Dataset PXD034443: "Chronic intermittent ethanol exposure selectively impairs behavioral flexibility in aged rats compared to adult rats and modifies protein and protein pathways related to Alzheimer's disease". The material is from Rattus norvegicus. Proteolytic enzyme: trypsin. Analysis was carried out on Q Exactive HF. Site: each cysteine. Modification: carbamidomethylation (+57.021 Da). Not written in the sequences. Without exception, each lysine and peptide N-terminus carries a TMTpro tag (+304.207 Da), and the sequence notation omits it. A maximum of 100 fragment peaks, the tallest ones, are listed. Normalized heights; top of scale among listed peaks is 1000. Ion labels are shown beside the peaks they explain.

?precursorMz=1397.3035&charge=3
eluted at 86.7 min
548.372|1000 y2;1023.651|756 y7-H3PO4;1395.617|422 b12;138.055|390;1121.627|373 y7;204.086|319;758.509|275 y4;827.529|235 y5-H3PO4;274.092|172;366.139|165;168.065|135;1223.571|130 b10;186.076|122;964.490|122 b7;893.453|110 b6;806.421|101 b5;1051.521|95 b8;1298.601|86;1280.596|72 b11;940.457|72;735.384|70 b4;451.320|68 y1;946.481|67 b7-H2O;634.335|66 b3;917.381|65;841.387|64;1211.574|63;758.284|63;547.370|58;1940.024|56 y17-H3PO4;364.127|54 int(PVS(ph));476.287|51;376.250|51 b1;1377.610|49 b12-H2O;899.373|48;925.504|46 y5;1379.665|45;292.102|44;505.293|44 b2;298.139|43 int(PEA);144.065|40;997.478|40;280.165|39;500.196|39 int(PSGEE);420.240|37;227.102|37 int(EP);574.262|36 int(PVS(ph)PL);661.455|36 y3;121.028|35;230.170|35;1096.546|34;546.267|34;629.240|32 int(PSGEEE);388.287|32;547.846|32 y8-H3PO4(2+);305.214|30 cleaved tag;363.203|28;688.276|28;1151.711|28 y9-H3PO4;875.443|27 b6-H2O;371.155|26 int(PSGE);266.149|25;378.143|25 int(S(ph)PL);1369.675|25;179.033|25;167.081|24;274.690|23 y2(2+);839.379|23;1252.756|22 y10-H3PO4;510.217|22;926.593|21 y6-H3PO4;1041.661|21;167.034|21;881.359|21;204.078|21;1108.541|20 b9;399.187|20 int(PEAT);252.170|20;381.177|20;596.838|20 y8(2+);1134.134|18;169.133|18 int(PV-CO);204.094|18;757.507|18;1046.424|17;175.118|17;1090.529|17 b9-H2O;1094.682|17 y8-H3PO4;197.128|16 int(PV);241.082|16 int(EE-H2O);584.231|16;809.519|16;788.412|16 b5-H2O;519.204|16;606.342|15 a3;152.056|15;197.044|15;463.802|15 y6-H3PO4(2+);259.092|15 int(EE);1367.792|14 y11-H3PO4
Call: AEETASASGDGDPSGEEEEPEATSSDTGAPVS(ph)PLPK (99%)
PTMs: phosphorylation on S32
Formula: C158[13C]14H272N39[15N]4O75P
Share of listed intensity explained: 64%
Bond coverage: 19 of 35
Order taken from the database: P13-G28, P30-V31